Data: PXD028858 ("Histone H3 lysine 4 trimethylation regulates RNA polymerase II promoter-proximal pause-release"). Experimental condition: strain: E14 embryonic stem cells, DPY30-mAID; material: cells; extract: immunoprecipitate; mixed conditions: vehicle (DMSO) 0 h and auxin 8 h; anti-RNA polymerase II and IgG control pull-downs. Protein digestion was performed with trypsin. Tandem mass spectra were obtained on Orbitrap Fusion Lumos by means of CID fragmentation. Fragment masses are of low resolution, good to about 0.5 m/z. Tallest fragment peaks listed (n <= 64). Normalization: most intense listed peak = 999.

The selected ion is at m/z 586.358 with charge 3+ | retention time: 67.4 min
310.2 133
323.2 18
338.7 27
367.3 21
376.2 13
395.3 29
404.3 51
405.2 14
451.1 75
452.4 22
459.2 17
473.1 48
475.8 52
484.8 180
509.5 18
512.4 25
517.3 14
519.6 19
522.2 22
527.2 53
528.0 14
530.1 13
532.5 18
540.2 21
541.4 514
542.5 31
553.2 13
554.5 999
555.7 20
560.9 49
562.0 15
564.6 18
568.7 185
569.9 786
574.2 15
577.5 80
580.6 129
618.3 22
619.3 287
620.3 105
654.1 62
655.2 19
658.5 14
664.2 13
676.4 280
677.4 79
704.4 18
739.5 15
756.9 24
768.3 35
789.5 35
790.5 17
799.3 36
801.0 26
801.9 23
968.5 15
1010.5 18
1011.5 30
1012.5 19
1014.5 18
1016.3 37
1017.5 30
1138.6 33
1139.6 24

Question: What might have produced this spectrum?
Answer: [TMTpro]-HSPLTQLGPAK[TMTpro] 0.99

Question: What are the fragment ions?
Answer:
mz,ion
310.2,y3++
338.7,y4++
395.3,y5++
475.8,b6-H2O++
484.8,b6++
522.2,y2+
541.4,b7++
560.9,b8-H2O++
569.9,b8++
580.6,precursor-H2O+++
618.3,b9++
619.3,y3+
620.3,y3+ M+1
676.4,y4+
677.4,y4+ M+1
789.5,y5+
790.5,y5+ M+1
968.5,b6+
1138.6,b8+
1139.6,b8+ M+1

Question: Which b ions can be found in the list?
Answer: b6, b7, b8 and b9.

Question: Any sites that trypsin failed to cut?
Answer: The peptide contains none.

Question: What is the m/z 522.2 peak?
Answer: What appears at m/z 522.2 is y2+, namely the last 2 residues (AK), charge 1+.